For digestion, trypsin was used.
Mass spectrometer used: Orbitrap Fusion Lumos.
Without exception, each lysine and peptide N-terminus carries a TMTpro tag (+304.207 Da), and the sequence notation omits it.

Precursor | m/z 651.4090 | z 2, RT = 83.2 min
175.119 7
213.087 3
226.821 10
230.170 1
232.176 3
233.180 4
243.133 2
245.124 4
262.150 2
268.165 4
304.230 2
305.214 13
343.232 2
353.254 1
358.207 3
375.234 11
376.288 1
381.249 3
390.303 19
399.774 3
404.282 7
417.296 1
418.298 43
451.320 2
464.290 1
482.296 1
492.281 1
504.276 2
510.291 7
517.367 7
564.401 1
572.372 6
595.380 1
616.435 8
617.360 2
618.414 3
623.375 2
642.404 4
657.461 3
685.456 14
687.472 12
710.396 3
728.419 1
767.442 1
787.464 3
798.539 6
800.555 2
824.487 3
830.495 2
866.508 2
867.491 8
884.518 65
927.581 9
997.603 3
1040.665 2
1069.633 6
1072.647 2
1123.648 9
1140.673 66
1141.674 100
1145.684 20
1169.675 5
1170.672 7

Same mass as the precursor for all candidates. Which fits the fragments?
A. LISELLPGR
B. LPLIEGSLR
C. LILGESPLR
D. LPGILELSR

D = LPGILELSR.

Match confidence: 99%
Identified fragments:
  884.518 y8
  418.298 b1
  390.303 a1
  685.456 b4
  305.214 tag ion
  375.234 y3
  927.581 b6
  867.491 y8-17
  175.119 y1
  510.291 PGILE internal
  798.539 b5
  572.372 b3
  245.124 y2-17
  268.165 PGI internal
  642.404 precursor-18(2+)
  381.249 PGIL internal
  358.207 y3-17
  787.464 y7
  657.461 a4
  623.375 PGILEL internal
  262.150 y2
  617.360 y5
  866.508 y8-18
  504.276 y4
  1040.665 b7